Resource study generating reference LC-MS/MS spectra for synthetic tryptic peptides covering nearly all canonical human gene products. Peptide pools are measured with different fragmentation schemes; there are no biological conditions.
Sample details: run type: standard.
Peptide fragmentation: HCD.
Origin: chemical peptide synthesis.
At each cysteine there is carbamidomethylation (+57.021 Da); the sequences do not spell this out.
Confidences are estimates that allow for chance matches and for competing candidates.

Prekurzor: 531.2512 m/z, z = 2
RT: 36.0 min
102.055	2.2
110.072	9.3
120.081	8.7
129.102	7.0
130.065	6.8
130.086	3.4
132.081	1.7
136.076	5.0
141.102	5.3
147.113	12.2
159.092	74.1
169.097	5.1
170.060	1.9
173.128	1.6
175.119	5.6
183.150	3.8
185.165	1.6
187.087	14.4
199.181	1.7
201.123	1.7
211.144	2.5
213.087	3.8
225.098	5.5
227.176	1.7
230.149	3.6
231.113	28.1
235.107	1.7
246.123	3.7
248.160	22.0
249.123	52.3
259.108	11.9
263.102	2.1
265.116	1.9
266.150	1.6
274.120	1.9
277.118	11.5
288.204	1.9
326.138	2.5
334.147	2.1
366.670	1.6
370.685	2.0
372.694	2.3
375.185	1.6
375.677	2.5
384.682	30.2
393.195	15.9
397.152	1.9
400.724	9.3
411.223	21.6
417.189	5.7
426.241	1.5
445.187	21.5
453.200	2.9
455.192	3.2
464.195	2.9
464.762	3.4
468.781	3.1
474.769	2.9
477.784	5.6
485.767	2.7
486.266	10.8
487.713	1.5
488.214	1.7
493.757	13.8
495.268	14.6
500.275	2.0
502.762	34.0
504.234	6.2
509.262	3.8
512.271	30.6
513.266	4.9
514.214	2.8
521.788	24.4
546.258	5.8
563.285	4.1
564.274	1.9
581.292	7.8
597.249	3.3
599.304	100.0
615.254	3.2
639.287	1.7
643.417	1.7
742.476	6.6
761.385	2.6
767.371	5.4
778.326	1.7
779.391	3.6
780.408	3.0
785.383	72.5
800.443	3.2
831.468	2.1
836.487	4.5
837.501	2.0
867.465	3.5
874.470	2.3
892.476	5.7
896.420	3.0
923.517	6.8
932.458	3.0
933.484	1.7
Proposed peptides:
#1 EFWSTYTK | 0.99
PTMs: none; Chemical formula: C51H68N10O15
Ion assignments: y1 147.113 | y2 248.160 | y3 411.223 | y4 512.271 | y5 599.304 | y6 785.383 | y6++ 393.195 | y7 932.458 | b2 277.118 | y1-H2O 129.102 | y1-NH3 130.086 | y2-H2O 230.149 | y5-H2O 581.292 | y6-H2O 767.371 | y6-NH3++ 384.682 | b2-H2O 259.108 | b3-H2O 445.187 | a1 102.055 | a2 249.123 | WS-CO internal 246.123 | TY internal 265.116 | WS internal 274.120 | STYT internal 453.200 | imm. F 120.081 | imm. Y 136.076 | imm. W 159.092